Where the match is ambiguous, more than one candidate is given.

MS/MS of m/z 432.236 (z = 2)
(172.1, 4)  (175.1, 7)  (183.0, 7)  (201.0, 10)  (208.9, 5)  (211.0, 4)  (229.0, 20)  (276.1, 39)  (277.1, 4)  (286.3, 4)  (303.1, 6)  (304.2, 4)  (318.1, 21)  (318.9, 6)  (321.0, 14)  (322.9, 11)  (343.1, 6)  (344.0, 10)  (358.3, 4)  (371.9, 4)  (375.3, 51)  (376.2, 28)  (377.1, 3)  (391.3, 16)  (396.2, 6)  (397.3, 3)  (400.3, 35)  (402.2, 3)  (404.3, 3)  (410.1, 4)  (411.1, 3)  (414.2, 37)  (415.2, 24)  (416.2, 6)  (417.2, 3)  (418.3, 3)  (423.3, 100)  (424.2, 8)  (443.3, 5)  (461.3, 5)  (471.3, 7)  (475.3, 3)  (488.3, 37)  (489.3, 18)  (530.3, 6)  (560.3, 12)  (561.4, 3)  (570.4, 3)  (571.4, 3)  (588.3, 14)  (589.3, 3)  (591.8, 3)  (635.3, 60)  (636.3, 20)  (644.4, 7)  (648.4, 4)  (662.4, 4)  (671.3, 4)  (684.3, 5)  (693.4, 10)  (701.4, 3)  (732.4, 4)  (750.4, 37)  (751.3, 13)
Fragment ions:
175.1 y1
276.1 y2
375.3 y3
488.3 y4
635.3 y5
318.1 y5²⁺
750.4 y6
229.0 b2
376.2 b3
489.3 b4
588.3 b5
732.4 y6-H2O
570.4 b5-H2O
671.3 b6-H2O
201.0 a2
560.3 a5
423.3 p-H2O²⁺
377.1 b3 M+1
589.3 b5 M+1
636.3 y5 M+1
751.3 y6 M+1
Possible peptides:
- IDM[+15.9949]LVTR, 0.99
Molecular formula: C36H66N10O12S | Backbone bonds with an ion: 6 of 6 | Measured neutral mass: 862.457 Da | Order taken from the database: none

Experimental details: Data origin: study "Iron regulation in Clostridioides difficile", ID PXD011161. The sample was obtained from Clostridioides difficile 050-P50-2011. Cells lysed by sonication in urea/thiourea/CHAPS buffer, acetone precipitation, SDS-PAGE with lanes cut into 10 slices, in-gel trypsin digestion; nanoLC (self-packed C18, 80 min acetic acid/acetonitrile gradient) on an Orbitrap Elite. The sample: material: cells (cytoplasmic proteome); genotype: wild type; treatment: high iron; dose: 15 µM iron; time: exponential growth phase; medium: Clostridium difficile minimal medium (CDMM). Protease for the digest: trypsin. Peptides were fragmented with CID and the spectra were recorded on LTQ Orbitrap Elite. Fragments were measured at unit resolution, so match them within 0.5 m/z.